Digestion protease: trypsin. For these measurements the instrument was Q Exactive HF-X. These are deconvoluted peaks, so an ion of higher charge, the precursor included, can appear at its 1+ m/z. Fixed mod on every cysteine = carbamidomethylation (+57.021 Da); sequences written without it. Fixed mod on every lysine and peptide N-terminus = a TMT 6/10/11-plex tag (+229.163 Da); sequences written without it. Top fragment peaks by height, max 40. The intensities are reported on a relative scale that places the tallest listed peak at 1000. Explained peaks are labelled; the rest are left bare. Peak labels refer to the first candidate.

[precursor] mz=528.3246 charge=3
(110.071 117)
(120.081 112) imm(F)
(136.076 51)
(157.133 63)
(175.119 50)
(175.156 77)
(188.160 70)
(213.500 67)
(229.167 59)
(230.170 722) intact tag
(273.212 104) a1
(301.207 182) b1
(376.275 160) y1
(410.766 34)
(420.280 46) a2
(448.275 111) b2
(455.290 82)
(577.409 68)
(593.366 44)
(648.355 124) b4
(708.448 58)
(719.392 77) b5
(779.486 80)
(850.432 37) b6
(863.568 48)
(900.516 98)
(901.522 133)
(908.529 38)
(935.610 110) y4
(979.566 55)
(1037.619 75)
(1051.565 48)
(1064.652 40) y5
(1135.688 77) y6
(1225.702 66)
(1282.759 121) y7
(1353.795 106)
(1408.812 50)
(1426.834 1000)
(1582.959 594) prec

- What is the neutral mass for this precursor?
  First m/z − 1.00728, then × 3: 1581.952 Da.

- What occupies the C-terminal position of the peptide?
  Lysine (K).

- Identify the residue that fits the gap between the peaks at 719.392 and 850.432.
  Peak-to-peak difference 131.040; matches methionine (M), residue mass 131.040.

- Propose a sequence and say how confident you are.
  1. AFAEAMKK, probability 0.99